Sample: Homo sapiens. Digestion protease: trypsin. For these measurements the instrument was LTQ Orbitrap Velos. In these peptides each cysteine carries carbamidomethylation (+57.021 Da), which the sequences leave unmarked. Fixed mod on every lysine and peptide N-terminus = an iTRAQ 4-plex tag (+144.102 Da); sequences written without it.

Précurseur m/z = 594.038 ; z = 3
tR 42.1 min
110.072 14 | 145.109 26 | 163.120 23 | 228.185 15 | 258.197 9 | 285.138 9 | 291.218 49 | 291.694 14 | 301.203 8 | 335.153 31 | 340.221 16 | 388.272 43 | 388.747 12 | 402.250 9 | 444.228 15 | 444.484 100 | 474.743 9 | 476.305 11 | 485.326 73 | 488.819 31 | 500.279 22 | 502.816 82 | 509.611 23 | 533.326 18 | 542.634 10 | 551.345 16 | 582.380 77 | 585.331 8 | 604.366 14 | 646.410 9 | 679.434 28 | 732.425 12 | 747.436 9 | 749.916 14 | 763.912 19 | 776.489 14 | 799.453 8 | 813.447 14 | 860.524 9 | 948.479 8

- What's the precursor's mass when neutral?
  Mass (neutral) 1779.092 Da, computed as (m/z − 1.00728) × 3.

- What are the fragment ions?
  258.197 [b1], 291.218 [y1], 291.694 [y4^2], 340.221 [y5^2], 388.272 [y2], 388.747 [y6^2], 476.305 [b3], 485.326 [y3], 502.816 [b6^2], 551.345 [b7^2], 582.380 [y4], 604.366 [b4], 679.434 [y5], 732.425 [b5], 776.489 [y6]

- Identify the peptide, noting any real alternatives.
  LAFQQKPPPPPK (confidence 0.90)